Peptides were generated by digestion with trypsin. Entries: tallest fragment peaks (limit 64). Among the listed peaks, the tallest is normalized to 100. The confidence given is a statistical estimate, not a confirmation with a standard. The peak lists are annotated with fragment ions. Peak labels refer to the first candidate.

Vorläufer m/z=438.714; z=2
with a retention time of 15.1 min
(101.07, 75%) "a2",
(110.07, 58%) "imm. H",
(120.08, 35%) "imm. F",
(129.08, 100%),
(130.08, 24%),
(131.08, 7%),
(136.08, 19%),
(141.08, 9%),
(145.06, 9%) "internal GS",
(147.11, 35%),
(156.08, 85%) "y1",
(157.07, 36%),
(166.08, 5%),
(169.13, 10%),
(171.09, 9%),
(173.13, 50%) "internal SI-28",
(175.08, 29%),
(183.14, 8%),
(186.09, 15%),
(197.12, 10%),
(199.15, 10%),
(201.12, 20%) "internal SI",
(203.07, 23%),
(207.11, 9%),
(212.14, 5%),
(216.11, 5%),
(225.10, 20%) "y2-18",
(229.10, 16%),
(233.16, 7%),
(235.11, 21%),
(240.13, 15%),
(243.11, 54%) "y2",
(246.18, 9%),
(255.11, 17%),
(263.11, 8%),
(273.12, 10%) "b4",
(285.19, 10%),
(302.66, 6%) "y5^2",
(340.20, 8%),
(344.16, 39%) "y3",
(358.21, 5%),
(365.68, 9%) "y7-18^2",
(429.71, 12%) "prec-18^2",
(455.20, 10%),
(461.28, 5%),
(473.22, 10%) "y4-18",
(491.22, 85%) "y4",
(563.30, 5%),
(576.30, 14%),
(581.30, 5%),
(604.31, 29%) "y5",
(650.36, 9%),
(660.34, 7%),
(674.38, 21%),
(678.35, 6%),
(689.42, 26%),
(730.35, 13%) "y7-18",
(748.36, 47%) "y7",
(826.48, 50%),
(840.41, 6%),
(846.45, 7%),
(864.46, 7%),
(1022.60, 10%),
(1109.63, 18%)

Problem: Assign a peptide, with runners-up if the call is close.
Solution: GAGSIFTSH
Probability correct: 99%
Lower-ranked matches: none in contention

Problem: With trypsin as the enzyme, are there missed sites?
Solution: None present.